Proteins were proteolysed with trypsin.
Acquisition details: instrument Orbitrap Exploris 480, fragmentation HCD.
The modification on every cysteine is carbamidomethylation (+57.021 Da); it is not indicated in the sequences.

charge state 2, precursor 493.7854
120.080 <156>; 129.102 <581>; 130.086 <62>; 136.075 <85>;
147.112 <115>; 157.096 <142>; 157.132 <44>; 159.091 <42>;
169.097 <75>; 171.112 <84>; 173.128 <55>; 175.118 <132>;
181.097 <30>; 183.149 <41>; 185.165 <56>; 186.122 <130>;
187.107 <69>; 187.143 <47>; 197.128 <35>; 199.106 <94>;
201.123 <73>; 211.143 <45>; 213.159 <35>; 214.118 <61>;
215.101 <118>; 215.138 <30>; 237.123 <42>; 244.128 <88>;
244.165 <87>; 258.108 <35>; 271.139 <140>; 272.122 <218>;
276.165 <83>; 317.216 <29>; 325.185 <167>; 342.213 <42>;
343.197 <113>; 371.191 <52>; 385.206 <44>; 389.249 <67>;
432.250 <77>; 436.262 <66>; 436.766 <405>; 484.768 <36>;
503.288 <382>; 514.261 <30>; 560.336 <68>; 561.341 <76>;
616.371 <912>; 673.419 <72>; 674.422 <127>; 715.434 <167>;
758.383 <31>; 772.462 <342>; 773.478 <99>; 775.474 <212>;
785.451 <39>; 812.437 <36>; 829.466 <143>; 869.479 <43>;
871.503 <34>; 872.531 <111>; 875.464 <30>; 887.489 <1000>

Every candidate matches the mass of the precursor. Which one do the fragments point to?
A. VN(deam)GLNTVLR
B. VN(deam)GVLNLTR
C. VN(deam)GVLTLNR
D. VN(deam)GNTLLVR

B

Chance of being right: 99%
Matched peaks: 175.118: y1, 276.165: y2, 389.249: y3, 503.288: y4, 616.371: y5, 715.434: y6, 772.462: y7, 887.489: y8, 215.101: b2, 272.122: b3, 371.191: b4, 812.437: b8, 869.479: y8-H2O, 187.107: a2, 244.128: a3, 343.197: a4, 129.102: int. GV-CO, 157.096: int. GV, 185.165: int. VL-CO, 187.143: int. LT-CO, 197.128: int. LT-H2O, 213.159: int. VL, 215.138: int. LT, 385.206: int. N(deam)GVL